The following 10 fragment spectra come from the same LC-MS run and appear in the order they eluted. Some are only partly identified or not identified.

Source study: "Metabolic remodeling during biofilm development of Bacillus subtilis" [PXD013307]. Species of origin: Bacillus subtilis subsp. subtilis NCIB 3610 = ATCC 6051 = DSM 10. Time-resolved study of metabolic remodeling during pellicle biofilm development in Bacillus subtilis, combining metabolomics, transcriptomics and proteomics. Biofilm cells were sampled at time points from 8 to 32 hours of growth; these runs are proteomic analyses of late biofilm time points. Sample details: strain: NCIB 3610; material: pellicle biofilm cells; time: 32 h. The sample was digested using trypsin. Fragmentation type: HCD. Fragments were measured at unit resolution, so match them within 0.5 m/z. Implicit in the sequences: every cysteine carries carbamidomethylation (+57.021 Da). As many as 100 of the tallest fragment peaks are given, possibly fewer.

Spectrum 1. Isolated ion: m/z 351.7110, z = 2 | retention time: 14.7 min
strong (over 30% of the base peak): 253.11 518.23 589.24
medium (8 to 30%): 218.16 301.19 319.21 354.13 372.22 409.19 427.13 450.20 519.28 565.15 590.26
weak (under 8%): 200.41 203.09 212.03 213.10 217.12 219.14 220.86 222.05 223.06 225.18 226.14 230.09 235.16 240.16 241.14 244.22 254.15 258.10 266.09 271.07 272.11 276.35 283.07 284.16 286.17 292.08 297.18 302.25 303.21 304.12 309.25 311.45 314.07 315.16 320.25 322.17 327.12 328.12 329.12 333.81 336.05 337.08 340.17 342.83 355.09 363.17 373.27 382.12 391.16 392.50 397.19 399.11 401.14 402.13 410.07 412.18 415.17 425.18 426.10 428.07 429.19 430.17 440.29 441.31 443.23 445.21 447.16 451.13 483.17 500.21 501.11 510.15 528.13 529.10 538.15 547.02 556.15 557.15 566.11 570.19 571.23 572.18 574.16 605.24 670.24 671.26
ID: IAAQTAK, 95%
Mods: none; Calculated monoisotopic mass: 701.4072 Da; Observed mass: 701.407 Da
Assigned peaks:
- 218.16: y2
- 301.19: y3-H2O
- 319.21: y3
- 447.16: y4
- 518.23: y5
- 519.28: y5 isotope
- 556.15: b6
- 557.15: b6 isotope
- 589.24: y6
- 590.26: y6 isotope

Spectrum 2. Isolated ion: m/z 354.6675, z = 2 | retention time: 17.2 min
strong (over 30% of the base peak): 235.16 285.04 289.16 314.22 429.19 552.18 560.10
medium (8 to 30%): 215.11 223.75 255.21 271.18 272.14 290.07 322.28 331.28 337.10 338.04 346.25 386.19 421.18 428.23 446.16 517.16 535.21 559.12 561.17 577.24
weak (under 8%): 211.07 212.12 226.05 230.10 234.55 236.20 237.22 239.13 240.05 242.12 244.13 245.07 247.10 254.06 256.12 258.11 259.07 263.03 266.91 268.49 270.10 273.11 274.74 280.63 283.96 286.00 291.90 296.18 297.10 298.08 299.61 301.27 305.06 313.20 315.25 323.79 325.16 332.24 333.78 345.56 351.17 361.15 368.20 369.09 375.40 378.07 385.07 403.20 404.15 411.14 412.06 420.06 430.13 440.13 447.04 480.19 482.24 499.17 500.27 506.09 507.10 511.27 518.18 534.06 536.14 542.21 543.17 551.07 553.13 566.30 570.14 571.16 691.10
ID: no peptide assigned
Observed mass: 707.320 Da

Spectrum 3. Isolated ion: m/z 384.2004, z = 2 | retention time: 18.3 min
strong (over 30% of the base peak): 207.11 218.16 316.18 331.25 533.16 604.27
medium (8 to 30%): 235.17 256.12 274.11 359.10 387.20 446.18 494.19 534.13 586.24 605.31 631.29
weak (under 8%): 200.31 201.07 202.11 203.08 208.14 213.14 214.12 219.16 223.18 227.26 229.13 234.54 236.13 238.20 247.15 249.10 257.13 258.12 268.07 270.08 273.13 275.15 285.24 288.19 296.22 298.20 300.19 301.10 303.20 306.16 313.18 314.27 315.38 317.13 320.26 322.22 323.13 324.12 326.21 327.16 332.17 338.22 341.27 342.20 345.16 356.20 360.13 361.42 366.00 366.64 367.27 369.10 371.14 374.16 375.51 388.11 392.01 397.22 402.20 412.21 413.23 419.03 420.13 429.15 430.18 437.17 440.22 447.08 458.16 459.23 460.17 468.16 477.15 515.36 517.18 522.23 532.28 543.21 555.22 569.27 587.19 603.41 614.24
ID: YASDLAK, 85%
Mods: none; Calculated monoisotopic mass: 766.3861 Da; Observed mass: 766.386 Da
Assigned peaks:
- 201.07: y2-NH3
- 207.11: a2
- 218.16: y2
- 235.17: b2
- 331.25: y3
- 437.17: b4
- 446.18: y4
- 447.08: y4 isotope
- 533.16: y5
- 534.13: y5 isotope
- 586.24: y6-H2O
- 587.19: y6-H2O isotope
- 604.27: y6
- 605.31: y6 isotope

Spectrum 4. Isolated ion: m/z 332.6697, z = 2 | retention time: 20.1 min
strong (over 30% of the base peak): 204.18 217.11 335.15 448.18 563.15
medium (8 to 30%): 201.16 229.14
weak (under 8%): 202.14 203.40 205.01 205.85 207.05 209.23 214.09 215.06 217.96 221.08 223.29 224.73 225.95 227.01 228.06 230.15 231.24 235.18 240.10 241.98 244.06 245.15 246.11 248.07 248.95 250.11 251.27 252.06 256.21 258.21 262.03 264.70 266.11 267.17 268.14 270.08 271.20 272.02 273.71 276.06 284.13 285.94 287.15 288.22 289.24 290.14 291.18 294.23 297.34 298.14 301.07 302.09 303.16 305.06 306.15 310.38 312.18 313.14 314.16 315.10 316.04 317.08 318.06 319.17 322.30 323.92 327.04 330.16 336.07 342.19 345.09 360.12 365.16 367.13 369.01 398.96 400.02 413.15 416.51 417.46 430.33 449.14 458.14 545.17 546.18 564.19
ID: none found
Observed mass: 663.325 Da

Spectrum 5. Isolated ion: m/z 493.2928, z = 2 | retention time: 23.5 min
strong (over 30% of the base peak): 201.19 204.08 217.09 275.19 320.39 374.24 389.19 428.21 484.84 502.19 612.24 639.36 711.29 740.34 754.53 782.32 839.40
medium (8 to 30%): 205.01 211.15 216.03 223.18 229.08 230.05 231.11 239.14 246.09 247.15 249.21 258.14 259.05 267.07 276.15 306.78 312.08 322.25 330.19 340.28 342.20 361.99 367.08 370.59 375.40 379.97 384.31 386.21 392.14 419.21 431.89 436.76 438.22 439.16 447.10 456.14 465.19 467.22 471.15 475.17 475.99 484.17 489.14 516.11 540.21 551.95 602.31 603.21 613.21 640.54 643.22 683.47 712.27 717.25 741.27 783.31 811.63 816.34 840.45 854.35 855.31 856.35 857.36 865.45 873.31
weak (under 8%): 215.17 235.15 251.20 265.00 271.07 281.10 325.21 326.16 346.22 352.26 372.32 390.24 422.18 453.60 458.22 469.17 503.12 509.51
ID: not identified
Observed mass: 984.571 Da

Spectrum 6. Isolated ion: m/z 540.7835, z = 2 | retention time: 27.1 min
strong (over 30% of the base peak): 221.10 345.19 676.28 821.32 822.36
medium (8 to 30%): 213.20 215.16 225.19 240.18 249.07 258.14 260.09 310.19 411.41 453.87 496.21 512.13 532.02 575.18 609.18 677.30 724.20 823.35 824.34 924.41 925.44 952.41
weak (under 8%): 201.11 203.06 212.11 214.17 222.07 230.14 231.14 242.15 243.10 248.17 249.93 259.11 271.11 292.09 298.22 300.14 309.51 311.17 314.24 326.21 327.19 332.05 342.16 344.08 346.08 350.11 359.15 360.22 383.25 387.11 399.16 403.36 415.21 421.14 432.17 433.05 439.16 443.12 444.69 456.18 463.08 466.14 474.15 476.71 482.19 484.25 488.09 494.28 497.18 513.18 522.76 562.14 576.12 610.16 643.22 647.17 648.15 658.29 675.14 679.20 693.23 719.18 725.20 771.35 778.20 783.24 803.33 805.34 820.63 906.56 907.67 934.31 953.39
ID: GVTFTTEPTK, 99%
Mods: none; Calculated monoisotopic mass: 1079.5499 Da; Observed mass: 1079.552 Da
Assigned peaks:
- 240.18: b3-H2O
- 248.17: y2
- 258.14: b3
- 327.19: y3-H2O
- 345.19: y3
- 387.11: b4-H2O
- 453.87: y8-H2O^2+
- 456.18: y4-H2O
- 474.15: y4
- 512.13: y9^2+
- 532.02: parent-H2O^2+
- 575.18: y5
- 576.12: y5 isotope
- 658.29: y6-H2O
- 676.28: y6
- 677.30: y6 isotope
- 823.35: y7
- 824.34: y7 isotope
- 924.41: y8
- 925.44: y8 isotope
- 934.31: b9

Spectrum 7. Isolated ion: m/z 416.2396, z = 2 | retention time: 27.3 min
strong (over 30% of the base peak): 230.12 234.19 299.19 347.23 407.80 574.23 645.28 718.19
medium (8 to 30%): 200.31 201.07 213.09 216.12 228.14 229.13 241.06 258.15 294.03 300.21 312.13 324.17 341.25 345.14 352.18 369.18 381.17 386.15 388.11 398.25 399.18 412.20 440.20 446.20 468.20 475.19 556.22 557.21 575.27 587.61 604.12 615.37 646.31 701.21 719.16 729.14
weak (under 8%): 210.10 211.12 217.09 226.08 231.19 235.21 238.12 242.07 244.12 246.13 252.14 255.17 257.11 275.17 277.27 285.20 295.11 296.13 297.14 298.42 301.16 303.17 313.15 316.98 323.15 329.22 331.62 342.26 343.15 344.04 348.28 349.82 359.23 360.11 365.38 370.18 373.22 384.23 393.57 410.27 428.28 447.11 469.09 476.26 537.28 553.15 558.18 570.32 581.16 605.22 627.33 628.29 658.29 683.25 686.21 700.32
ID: WAQVISK, 90%
Mods: none; Calculated monoisotopic mass: 830.4650 Da; Observed mass: 830.465 Da
Assigned peaks:
- 216.12: y2-H2O
- 230.12: a2
- 234.19: y2
- 258.15: b2
- 347.23: y3
- 369.18: b3-NH3
- 370.18: b3-NH3 isotope
- 386.15: b3
- 428.28: y4-H2O
- 446.20: y4
- 447.11: y4 isotope
- 468.20: b4-NH3
- 469.09: b4-NH3 isotope
- 574.23: y5
- 575.27: y5 isotope
- 627.33: y6-H2O
- 645.28: y6
- 646.31: y6 isotope

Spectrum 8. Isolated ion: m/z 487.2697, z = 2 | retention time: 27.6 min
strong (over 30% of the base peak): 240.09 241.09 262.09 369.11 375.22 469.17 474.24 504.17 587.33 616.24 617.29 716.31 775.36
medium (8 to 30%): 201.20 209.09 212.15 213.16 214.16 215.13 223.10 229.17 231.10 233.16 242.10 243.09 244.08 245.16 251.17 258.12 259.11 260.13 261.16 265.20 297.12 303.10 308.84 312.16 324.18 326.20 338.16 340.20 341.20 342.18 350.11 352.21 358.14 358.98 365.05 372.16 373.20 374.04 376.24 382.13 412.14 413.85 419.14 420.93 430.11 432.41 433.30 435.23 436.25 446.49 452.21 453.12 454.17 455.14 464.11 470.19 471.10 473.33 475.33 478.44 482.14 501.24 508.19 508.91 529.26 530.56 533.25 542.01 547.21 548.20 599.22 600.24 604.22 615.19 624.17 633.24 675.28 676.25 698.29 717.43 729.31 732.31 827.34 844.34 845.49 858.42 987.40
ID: EQELVISR, 95%
Mods: none; Calculated monoisotopic mass: 972.5240 Da; Observed mass: 972.525 Da
Assigned peaks:
- 240.09: b2-H2O
- 258.12: b2
- 262.09: y2
- 358.14: y3-NH3
- 369.11: b3-H2O
- 375.22: y3
- 376.24: y3 isotope
- 474.24: y4
- 475.33: y4 isotope
- 478.44: parent-H2O^2+
- 482.14: b4-H2O
- 587.33: y5
- 599.22: b5
- 716.31: y6
- 717.43: y6 isotope

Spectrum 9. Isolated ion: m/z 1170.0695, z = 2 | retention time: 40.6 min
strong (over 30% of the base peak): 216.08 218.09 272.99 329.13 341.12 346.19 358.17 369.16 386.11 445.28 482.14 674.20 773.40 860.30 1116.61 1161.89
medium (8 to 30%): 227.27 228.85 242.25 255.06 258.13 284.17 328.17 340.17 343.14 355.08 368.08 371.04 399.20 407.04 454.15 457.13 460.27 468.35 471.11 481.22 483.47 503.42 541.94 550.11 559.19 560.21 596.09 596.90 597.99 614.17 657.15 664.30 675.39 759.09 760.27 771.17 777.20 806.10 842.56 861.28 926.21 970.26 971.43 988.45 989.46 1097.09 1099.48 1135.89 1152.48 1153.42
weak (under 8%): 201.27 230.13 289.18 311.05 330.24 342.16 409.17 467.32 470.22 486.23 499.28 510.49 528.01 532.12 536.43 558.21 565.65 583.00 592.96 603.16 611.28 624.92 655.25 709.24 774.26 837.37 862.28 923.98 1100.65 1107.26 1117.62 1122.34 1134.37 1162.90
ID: unidentified
Observed mass: 2338.124 Da

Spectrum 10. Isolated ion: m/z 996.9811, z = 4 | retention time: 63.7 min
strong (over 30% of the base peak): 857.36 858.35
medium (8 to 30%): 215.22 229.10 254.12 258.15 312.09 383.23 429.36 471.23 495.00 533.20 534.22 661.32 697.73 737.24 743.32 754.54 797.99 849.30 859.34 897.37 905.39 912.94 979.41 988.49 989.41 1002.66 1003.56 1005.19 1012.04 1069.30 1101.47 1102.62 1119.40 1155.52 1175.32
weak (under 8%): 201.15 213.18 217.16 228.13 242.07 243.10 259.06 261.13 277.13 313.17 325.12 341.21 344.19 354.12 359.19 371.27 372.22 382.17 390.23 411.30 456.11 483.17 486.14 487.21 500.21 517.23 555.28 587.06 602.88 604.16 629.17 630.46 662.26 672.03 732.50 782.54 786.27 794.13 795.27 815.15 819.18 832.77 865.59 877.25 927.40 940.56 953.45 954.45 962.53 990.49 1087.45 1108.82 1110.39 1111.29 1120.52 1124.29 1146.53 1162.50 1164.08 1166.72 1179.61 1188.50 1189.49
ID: unknown
Observed mass: 3983.895 Da